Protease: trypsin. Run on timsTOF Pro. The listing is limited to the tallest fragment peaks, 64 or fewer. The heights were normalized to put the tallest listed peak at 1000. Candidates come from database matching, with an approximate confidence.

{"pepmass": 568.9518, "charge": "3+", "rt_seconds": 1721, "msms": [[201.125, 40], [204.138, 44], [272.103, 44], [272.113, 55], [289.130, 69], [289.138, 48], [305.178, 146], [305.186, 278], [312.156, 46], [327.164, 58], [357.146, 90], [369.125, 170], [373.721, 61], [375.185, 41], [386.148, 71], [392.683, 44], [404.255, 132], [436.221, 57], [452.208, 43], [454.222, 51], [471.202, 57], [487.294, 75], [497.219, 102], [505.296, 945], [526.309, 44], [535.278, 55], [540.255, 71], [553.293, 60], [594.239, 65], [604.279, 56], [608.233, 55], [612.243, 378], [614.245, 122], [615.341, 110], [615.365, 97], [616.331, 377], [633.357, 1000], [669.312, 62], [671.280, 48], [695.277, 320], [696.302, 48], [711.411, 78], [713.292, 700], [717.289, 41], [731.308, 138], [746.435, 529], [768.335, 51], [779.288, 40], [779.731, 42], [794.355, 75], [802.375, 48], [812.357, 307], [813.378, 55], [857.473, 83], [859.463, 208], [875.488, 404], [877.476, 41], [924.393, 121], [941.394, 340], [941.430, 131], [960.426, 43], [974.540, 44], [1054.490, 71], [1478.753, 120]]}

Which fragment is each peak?
204.138 [y2], 305.186 [y3], 404.255 [y4], 505.296 [y5], 633.357 [y6], 746.435 [y7], 373.721 [y7^2+], 875.488 [y8], 974.540 [y9], 1478.753 [y13], 731.308 [b6], 487.294 [y5-18], 615.341 [y6-18], 616.331 [y6-17], 857.473 [y8-18], 369.125 [b3-18], 497.219 [b4-18], 612.243 [b5-18], 713.292 [b6-18], 357.146 [b6-18^2+], 812.357 [b7-18], 941.394 [b8-18], 471.202 [b8-18^2+], 1054.490 [b9-18], 201.125 [int TV]

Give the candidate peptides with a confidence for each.
1. EPC(+57.02)KDTVEIQTVTGK (99%)

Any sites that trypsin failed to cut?
The peptide has 1, after K4.

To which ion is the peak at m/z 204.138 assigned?
The signal at m/z 204.138 corresponds to y2, namely the last 2 residues (GK), charge 1+.

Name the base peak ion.
What appears at m/z 633.357 is y6, namely the last 6 residues (QTVTGK), charge 1+.